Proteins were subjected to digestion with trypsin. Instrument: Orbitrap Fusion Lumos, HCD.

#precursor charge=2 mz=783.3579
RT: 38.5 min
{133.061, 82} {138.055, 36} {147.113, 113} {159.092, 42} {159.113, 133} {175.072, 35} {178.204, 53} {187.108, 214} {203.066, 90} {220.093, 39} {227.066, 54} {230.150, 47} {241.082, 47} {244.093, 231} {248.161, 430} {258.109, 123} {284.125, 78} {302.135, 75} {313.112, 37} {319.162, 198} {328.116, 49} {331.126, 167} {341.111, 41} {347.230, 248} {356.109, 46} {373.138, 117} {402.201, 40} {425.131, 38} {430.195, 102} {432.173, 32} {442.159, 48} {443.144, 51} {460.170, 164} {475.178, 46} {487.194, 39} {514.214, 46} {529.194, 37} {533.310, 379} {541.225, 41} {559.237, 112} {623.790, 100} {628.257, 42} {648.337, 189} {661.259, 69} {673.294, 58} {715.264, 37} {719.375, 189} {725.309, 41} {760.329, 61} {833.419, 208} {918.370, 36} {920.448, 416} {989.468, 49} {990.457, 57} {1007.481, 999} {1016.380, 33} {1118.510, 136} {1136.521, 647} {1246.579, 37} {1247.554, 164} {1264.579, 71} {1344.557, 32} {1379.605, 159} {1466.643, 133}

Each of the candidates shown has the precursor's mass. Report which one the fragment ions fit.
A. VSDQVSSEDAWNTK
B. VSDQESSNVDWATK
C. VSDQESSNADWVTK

Option: C; peptide: VSDQESSNADWVTK. Matches among the b and y ions: 9 for A, 14 for B and 17 for C.

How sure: confident
Fragment ions: 1007.481 y9; 1136.521 y10; 248.161 y2; 920.448 y8; 533.310 y4; 347.230 y3; 244.093 int. DQ; 187.108 b2; 833.419 y7; 719.375 y6; 648.337 y5; 331.126 int. SDQ; 460.170 int. SDQE; 1247.554 y11-NH3; 1379.605 y12; 1118.510 y10-H2O; 159.113 a2; 1466.643 y13; 258.109 int. QE; 373.138 int. DQE; 147.113 y1; 559.237 b5; 430.195 b4; 623.790 y11-H2O 2+; 203.066 int. SD; 284.125 b3-H2O; 302.135 b3; 1264.579 y11; 990.457 y9-NH3; 989.468 y9-H2O; 230.150 y2-H2O; 159.092 immonium W; 628.257 b6-H2O; 725.309 y13-NH3 2+; 541.225 b5-H2O; 402.201 a4; 487.194 int. NADW; 313.112 int. SDQ-H2O; 1246.579 y11-H2O; 175.072 int. SS; 1016.380 b10-NH3; 432.173 int. QESS